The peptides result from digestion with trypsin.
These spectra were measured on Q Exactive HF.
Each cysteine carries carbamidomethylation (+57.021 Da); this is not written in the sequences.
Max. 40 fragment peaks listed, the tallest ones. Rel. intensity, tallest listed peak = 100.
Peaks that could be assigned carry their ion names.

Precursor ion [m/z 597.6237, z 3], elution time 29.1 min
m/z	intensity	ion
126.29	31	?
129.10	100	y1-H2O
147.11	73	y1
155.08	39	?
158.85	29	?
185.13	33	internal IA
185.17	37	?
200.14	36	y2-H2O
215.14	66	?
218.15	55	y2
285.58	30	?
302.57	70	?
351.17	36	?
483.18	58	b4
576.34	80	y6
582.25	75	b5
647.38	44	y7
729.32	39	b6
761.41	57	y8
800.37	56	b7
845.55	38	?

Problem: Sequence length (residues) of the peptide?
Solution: It has 17 residues.

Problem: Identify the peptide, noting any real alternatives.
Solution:
1) SEEHVFATENASASIAK, 99%

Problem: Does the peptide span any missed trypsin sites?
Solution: None.

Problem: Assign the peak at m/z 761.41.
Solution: You are looking at y8 at m/z 761.41, which corresponds to the last 8 residues (NASASIAK), charge 1+.